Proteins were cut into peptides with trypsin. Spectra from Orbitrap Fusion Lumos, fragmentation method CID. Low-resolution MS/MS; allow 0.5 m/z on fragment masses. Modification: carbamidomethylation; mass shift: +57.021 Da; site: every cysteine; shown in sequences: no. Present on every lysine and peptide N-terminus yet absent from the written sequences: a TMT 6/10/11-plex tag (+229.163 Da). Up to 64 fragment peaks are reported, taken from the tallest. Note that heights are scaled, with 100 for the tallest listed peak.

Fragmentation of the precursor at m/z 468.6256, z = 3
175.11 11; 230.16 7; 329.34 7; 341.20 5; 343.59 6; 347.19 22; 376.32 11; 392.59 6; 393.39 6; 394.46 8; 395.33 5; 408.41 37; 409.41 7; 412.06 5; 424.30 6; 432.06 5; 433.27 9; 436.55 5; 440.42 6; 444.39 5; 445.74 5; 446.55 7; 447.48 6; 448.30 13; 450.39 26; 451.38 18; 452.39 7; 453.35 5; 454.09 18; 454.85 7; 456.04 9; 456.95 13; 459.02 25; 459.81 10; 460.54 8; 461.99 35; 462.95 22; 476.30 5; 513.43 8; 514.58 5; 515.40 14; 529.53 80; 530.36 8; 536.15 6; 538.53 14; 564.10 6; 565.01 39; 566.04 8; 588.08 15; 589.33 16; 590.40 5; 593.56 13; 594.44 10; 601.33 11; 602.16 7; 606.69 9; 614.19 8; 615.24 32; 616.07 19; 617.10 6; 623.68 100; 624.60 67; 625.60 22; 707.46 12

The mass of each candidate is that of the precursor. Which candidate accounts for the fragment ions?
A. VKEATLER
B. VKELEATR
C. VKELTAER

Option B: VKELEATR.

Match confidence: confident
Ion assignments: {"529.53": "b5^2", "565.01": "b6^2", "408.41": "b3^2", "615.24": "b7^2", "347.19": "y3", "589.33": "y5", "538.53": "y7^2", "175.11": "y1", "456.04": "b4-H2O^2", "476.30": "y4", "590.40": "y5 isotope"}